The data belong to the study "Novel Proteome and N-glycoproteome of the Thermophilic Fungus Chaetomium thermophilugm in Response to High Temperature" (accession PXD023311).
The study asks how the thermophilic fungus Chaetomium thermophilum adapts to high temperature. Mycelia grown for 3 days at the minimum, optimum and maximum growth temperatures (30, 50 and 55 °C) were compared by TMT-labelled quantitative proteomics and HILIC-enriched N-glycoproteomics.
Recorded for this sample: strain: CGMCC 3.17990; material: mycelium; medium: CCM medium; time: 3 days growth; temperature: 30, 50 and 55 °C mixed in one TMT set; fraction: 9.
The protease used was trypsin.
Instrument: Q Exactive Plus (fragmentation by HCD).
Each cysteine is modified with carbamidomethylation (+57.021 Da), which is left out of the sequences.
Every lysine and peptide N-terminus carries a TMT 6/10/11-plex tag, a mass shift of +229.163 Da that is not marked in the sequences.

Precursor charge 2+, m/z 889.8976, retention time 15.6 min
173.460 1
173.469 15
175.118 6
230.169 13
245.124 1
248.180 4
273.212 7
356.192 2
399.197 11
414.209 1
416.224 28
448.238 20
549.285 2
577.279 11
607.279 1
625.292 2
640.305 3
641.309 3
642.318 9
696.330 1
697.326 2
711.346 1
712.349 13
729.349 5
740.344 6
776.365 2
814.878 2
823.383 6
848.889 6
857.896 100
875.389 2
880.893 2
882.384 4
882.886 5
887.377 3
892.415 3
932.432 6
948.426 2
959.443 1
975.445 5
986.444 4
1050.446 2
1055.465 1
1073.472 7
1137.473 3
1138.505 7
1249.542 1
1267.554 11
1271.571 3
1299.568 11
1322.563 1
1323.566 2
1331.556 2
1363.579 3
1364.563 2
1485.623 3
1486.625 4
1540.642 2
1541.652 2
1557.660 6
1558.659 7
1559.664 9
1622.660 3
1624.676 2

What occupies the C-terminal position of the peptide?
Arginine, i.e. R.

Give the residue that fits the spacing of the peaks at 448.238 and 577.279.
The separation is 129.041, consistent with glutamate (E) at residue mass 129.043.

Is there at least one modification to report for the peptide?
Modified: yes (dioxidation on W1 and oxidation on M4).

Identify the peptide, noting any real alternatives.
1. W(diox)EYM(ox)YSPEPGSR [90%]

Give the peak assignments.
175.118 = y1; 416.224 = y4; 642.318 = y6; 729.349 = y7; 892.415 = y8; 1331.556 = y11; 448.238 = b1; 577.279 = b2; 740.344 = b3; 887.377 = b4; 1050.446 = b5; 1137.473 = b6; 1363.579 = b8; 245.124 = y2-NH3; 399.197 = y4-NH3; 625.292 = y6-NH3; 711.346 = y7-H2O; 875.389 = y8-NH3; 975.445 = y9-CH4SO; 1138.505 = y10-CH4SO; 1267.554 = y11-CH4SO; 823.383 = b4-CH4SO; 986.444 = b5-CH4SO; 1073.472 = b6-CH4SO; 1299.568 = b8-CH4SO; 549.285 = a2; 712.349 = a3; 857.896 = p-CH4SO++; 880.893 = p-H2O++; 230.169 = whole tag

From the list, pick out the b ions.
b1, b2, b3, b4, b5, b6 and b8.

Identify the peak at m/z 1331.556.
The ion y11 gives the peak at m/z 1331.556; it corresponds to the last 11 residues (EYMYSPEPGSR), charge 1+.